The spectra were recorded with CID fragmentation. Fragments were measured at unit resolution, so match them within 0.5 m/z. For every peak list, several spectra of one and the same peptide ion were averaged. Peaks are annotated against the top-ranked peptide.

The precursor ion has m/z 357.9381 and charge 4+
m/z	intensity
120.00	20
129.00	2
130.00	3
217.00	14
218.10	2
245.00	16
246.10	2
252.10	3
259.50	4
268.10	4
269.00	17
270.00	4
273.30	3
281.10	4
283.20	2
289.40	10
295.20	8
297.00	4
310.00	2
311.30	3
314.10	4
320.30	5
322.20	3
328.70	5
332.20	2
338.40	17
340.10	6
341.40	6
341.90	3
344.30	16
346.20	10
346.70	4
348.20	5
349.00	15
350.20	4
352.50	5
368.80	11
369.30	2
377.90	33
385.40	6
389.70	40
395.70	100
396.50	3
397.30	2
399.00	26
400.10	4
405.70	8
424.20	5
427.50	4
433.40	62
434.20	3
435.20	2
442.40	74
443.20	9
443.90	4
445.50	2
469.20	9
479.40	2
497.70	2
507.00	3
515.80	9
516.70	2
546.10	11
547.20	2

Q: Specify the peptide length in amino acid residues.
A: Length: 13 residues.

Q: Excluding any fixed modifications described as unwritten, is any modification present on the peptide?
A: No, none.

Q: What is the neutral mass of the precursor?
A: Subtract 1.00728 from the m/z and multiply the result by 4: 1427.723 Da.

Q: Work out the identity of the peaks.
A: y4 at 469.20, y7(2+) +DGI at 377.90, y8(2+) +E at 442.40, y9(2+) +F at 515.80, y9(3+) at 344.30, y12(3+) +IPG at 433.40, b2 +MI at 245.00, b4 +PG at 399.00, b5 +F at 546.10, y7-H2O(2+) at 368.80, a2 at 217.00, a3 at 314.10, b6(2+) or y9-H2O(3+) at 338.40, b7(2+) or y11(3+) at 395.70, imm(F) at 120.00, b4 isotope at 400.10, b5 isotope at 547.20

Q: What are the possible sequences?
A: MIPGFEDGIKGHK [0.99]

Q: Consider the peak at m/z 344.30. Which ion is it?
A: m/z 344.30 corresponds to y9(3+), i.e. the last 9 residues (FEDGIKGHK), charge 3+.

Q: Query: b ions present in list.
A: b2, b4 and b5.